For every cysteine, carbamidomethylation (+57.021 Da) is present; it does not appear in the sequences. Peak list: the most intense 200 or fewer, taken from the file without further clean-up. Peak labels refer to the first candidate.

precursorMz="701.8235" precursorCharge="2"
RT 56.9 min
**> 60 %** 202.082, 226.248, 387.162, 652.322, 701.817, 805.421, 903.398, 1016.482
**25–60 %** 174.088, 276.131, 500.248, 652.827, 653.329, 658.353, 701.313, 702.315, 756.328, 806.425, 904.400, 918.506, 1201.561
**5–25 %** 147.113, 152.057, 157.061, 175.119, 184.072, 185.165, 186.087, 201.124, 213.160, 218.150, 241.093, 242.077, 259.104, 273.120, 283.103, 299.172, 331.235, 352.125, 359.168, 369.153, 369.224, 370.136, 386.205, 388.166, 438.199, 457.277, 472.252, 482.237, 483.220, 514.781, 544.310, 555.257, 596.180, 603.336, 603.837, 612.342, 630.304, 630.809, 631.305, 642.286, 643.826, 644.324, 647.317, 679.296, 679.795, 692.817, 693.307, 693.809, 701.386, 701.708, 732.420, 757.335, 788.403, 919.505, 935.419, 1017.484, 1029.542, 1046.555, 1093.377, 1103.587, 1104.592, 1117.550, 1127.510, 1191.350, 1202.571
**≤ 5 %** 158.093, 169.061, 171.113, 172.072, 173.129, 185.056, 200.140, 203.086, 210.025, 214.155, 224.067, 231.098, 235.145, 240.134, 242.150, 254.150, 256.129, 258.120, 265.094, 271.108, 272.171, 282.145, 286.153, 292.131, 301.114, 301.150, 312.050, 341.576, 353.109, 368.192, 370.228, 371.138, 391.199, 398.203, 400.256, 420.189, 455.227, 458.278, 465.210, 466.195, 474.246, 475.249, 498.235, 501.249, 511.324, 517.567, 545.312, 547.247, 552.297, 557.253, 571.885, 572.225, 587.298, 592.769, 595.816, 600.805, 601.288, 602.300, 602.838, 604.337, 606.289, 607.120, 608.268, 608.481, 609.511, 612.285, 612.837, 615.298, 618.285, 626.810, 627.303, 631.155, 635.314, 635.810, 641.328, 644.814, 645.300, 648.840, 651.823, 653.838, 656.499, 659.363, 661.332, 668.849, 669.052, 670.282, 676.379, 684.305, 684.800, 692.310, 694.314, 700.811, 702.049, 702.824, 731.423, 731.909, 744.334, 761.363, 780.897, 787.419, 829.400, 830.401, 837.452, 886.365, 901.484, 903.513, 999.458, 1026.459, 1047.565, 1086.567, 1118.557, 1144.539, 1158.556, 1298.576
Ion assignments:
903.40 y8
805.42 y8-H3PO4
202.08 b2
387.16 b4
1016.48 y9
918.51 y9-H3PO4
756.33 y7
658.35 y7-H3PO4
174.09 a2
904.40 y8 13C
500.25 b5
806.43 y8-H3PO4 13C
1201.56 y11
370.14 b4-NH3
259.10 b3
642.29 y6
1017.48 y9 13C
186.09 GQ internal
544.31 y6-H3PO4
147.11 y1
273.12 SGQ internal
1103.59 y11-H3PO4
693.31 p-NH3^2+
1202.57 y11 13C
919.51 y9-H3PO4 13C
457.28 y5-H3PO4
483.22 b5-NH3
218.15 y2
472.25 a5
201.12 y2-NH3
1104.59 y11-H3PO4 13C
1127.51 y10-NH3
369.15 b4-H2O
299.17 GQI internal
757.34 y7 13C
647.32 b6
184.07 b2-H2O
388.17 b4 13C
555.26 y5
352.13 S(+79.97)LA internal
241.09 b3-H2O
692.82 p-H2O^2+
242.08 b3-NH3
1046.56 y10-H3PO4
693.81 p-NH3^2+ 13C
386.21 SGQI internal
331.24 y3
359.17 a4
482.24 b5-H2O
185.06 b2-NH3
498.24 y4
1047.57 y10-H3PO4 13C
501.25 b5 13C
886.37 y8-NH3
203.09 b2 13C
1144.54 y10
694.31 p-NH3^2+ 13C2
400.26 y4-H3PO4
659.36 y7-H3PO4 13C
595.82 y12-H3PO4^2+
999.46 y9-NH3
545.31 y6-H3PO4 13C
601.29 y11^2+
200.14 y2-H2O
1158.56 b12-H3PO4
744.33 b7-NH3
242.15 QI internal
158.09 GQ-CO internal
214.16 QI-CO internal
592.77 y11-NH3^2+
761.36 b7
371.14 b4-NH3 13C
552.30 y11-H3PO4^2+
458.28 y5-H3PO4 13C
Rank 1: NSGQIFNSGS(+79.97)LAK, 0.99
Chemical formula: C56H92N17O23P
Calculated monoisotopic mass: 1401.6290 Da
Share of listed intensity explained: 55%
Backbone bonds with an ion: 11 of 12
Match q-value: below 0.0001
Measured neutral mass: 1401.632 Da
Order not shown by the fragments: N1-S2

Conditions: The sample was prepared from Arabidopsis thaliana. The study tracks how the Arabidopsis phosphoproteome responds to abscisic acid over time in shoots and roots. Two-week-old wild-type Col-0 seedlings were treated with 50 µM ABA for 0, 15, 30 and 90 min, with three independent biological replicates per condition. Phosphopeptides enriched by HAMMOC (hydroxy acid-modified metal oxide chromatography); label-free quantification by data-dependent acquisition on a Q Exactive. Experimental condition: strain: Col-0; genotype: wild type; material: shoot; treatment: abscisic acid (ABA); dose: 50 µM; time: 90 min; extract: phosphopeptide enrichment (HAMMOC). Enzyme: trypsin. Instrument and fragmentation method: Q Exactive, HCD.